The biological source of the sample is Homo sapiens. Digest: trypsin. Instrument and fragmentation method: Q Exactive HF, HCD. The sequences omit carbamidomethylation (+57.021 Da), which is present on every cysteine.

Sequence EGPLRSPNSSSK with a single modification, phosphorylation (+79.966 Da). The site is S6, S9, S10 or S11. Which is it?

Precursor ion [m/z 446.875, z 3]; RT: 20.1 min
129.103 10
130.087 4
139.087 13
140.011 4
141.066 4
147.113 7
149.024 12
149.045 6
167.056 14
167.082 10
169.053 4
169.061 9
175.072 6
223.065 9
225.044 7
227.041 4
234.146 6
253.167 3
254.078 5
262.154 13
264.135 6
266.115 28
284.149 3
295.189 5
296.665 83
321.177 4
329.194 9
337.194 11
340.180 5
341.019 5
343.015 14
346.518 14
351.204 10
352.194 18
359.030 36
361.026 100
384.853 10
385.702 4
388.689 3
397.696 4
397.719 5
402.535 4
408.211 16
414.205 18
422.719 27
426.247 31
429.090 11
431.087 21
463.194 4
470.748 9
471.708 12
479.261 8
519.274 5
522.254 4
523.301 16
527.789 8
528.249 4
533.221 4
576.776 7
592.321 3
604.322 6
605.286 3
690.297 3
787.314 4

Result: site S6, EGPLRS[+79.9663]PNSSSK. Ion(s) y4 at 408.211 and y5 at 522.254: match for S6, no match for S9. What is seen for y3 at 321.177, y4 at 408.211 and y5 at 522.254 fits S6 and does not fit S10. The observation of y2 at 234.146, y3 at 321.177 and y4 at 408.211 is consistent with S6 and inconsistent with S11.

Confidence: firm
Explained peaks: 129.103 y1-H2O; 130.087 y1-NH3; 147.113 y1; 169.061 b2-H2O; 234.146 y2; 266.115 b3-H2O; 321.177 y3; 384.853 y10+++; 408.211 y4; 422.719 y8-H3PO4++; 463.194 y8-NH3++; 471.708 y8++; 479.261 y9-H3PO4++; 522.254 y5; 527.789 y10-H3PO4++; 528.249 y9++; 576.776 y10++; 605.286 y11++